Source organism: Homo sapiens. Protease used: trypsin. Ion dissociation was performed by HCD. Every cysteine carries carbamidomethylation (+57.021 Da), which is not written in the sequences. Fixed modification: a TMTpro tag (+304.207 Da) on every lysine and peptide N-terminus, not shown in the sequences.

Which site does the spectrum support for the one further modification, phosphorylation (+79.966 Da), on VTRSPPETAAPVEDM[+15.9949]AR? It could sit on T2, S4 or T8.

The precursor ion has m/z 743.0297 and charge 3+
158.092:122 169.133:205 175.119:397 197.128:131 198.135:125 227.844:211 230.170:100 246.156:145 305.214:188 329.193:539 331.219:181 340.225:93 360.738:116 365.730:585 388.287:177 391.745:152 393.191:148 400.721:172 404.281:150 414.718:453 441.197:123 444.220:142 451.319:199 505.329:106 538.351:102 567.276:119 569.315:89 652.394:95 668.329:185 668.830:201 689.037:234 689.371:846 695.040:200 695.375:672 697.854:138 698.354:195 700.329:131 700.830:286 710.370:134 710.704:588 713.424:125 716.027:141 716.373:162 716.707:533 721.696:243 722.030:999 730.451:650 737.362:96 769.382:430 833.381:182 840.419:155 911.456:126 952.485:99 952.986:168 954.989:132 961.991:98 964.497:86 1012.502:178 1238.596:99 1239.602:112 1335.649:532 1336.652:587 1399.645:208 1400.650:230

The peptide is VTRS[+79.9663]PPETAAPVEDM[+15.9949]AR; the site is S4. Looking at b3(2+) at 331.219 and b2 at 505.329, the match is with S4, not with T2. Ion evidence (b4(2+) at 414.718, y13(2+) at 700.329 and y13 at 1399.645) fits S4, not T8.

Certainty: high, 99%
Ion assignments: 175.119 is y1 +R, 246.156 is y2 +A, 393.191 is y3 +M[+15.9949], 833.381 is y7, 1399.645 is y13, 700.329 is y13(2+), 404.281 is b1 +V, 505.329 is b2 +T, 331.219 is b3(2+) +R, 414.718 is b4(2+) +S[+79.9663], 697.854 is b10(2+), 158.092 is y1-17, 329.193 is y3-64, 444.220 is y4-64, 769.382 is y7-64, 840.419 is y8-64, 911.456 is y9-64, 1012.502 is y10-64, 1238.596 is y12-64, 1335.649 is y13-64, 668.329 is y13-64(2+), 730.451 is b4-98, 365.730 is b4-98(2+), 710.370 is precursor-98(3+), 721.696 is precursor-64(3+), 441.197 is int(PVED), 567.276 is int(PPETAA), 305.214 is tag ion, 668.830 is y13-64(2+) iso1, 698.354 is b10(2+) iso1, 1239.602 is y12-64 iso1, 1336.652 is y13-64 iso1, 1400.650 is y13 iso1